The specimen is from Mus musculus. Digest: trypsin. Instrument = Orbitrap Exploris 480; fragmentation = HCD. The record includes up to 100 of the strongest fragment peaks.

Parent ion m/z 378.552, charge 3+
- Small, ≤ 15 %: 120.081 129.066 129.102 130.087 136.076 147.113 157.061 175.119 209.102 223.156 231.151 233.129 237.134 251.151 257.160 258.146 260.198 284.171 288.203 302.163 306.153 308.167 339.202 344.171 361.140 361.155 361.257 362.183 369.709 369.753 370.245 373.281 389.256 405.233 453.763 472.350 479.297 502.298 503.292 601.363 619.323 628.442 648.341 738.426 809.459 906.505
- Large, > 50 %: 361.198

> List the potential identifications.
#1 AGVPAHVVDLR (very high)

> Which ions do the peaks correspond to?
mz,ion
175.119,y1
288.203,y2
502.298,y4
601.363,y5
738.426,y6
369.709,y6 2+
809.459,y7
405.233,y7 2+
906.505,y8
453.763,y8 2+
503.292,y9 2+
129.066,b2
361.198,y6-NH3 2+
209.102,internal-AH
237.134,internal-HV
306.153,internal-PAH

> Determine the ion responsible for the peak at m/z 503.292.
Ion: y9 2+. m/z: 503.292. Corresponds to the last 9 residues (VPAHVVDLR), charge 2+.

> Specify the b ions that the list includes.
b2.

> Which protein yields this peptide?
L-threonine aldolase (Tha1, Q6XPS7), residues 34 to 44.